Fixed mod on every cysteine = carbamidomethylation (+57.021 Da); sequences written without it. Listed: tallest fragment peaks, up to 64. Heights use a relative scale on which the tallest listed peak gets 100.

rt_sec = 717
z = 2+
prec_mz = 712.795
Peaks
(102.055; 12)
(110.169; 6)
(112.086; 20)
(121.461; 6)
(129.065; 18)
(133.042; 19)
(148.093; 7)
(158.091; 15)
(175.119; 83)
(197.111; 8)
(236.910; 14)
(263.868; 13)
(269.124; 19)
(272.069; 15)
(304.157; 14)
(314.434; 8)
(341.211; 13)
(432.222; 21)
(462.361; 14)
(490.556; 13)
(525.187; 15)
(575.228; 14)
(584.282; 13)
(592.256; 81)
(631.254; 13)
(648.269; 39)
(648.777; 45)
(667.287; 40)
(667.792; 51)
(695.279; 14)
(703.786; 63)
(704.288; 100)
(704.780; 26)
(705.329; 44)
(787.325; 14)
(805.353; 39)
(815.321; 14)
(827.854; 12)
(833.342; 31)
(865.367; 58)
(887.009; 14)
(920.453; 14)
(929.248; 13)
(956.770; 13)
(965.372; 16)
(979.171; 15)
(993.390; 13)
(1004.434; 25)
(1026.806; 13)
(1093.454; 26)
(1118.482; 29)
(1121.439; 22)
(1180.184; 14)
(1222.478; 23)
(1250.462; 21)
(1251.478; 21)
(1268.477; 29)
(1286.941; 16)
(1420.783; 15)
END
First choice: ECNRCICQER [firm, 99%]
PTMs: only the fixed ones
Calculated mass: 1423.5755 Da
Share of listed intensity explained: 56%
Measured neutral mass: 1423.575 Da
Fragment assignments:
precursor-NH3++: 704.288
y1: 175.119
y4: 592.256
precursor-H2O++: 703.786
y6: 865.367
y5: 705.329
y9++: 648.269
b6: 833.342
y8-NH3: 1118.482
y7-NH3: 1004.434
a9: 1222.478
b8: 1121.439
b9: 1250.462
y3: 432.222
imm. R-NH3: 112.086
imm. C(cam): 133.042
a7: 965.372
b2-H2O: 272.069
y1-NH3: 158.091
y4-NH3: 575.228
b6-H2O: 815.321
y2: 304.157
b7: 993.390
a1: 102.055

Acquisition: Experimental condition: run type: standard. Fragmentation type: HCD. No biological sample was used; the peptides were synthesised.